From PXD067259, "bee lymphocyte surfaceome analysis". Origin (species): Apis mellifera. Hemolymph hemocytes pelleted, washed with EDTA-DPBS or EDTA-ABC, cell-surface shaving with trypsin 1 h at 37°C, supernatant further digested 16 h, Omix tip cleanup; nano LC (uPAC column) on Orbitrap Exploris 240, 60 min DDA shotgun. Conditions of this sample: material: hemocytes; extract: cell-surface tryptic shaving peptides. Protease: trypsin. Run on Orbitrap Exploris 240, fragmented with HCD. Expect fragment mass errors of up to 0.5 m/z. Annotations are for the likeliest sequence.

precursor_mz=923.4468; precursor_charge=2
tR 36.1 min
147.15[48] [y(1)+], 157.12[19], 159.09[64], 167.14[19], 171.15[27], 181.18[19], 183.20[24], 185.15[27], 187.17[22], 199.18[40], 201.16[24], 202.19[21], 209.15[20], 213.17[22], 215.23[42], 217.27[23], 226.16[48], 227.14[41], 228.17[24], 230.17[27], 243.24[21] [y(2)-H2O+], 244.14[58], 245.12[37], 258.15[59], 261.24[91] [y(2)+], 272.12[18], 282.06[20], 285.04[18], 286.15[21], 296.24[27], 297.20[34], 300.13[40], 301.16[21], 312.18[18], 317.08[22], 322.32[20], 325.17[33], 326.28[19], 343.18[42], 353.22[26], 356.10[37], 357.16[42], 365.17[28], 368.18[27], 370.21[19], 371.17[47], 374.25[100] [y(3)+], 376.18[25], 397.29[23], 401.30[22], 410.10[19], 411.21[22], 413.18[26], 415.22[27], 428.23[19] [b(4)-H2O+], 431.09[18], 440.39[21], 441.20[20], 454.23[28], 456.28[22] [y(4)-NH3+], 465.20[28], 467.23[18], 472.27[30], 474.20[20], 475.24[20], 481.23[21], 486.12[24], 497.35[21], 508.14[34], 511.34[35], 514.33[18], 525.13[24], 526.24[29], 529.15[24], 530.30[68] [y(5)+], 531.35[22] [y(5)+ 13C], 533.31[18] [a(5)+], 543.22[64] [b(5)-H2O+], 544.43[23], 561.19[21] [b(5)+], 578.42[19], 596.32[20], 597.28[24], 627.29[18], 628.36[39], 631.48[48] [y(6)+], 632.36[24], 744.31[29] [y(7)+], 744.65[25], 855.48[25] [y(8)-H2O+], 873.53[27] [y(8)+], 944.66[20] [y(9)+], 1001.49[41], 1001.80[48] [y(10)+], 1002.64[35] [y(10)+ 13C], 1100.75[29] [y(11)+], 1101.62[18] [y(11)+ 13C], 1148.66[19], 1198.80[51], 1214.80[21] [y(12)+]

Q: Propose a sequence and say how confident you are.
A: EDSNDANVGAELTGVLNK (99%)